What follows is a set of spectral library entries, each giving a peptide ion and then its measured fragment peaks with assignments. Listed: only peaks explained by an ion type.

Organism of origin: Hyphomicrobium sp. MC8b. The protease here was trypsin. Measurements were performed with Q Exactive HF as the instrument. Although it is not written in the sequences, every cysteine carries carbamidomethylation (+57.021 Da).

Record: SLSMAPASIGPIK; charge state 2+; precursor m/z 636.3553
104.053	13	imm. M
127.086	4	GP-CO internal
129.102	37	y1-H2O
141.102	10	AP-CO internal
147.112	12	y1
155.081	10	GP internal
159.077	3	AS internal
169.097	10	AP internal
173.128	100	a2
183.112	3	b2-H2O
183.149	4	PI-CO internal
191.085	16	SM-CO internal
201.123	41	b2
203.085	3	MA internal
211.144	5	PI internal
219.079	23	SM internal
238.117	4	PAS-H2O internal
256.128	9	PAS internal
268.165	4	IGP internal
270.145	38	b3-H2O
272.105	4	SMA-H2O internal
288.155	24	b3
290.115	8	SMA internal
357.250	20	y3
391.741	10	y8²⁺
414.271	51	y4
527.353	13	y5
614.390	19	y6
685.423	9	y7
782.478	80	y8
853.516	25	y9
984.547	8	y10
1071.583	16	y11
Posterior probability: 99%

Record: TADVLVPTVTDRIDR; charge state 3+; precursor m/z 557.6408
145.097	100	a2
158.092	4	y1-NH3
171.112	9	PT-CO internal
173.092	50	b2
175.119	63	y1
181.097	10	PT-H2O internal
185.165	26	VL-CO internal
187.107	37	DV-CO internal
199.107	9	PT internal
213.160	19	VL internal
215.102	60	DV internal
270.109	4	b3-H2O
280.168	20	y4²⁺
286.140	5	ADV internal
288.118	70	b3
298.177	4	VPT internal
328.186	24	DVL internal
359.193	5	a4
385.220	10	y3-H2O
387.188	4	b4
403.230	4	y3
514.254	4	PTVTD internal
527.785	5	y9-H2O²⁺
528.280	13	y9-NH3²⁺
536.791	79	y9²⁺
542.309	4	y4-NH3
559.331	5	y4
586.328	19	y10²⁺
642.866	12	y11²⁺
692.396	13	y12²⁺
749.914	4	y13²⁺
750.414	5	y13²⁺ iso1
758.380	11	y6-NH3
857.448	9	y7-NH3
958.502	11	y8-NH3
1055.552	20	y9-NH3
1072.571	10	y9
Posterior probability: 99%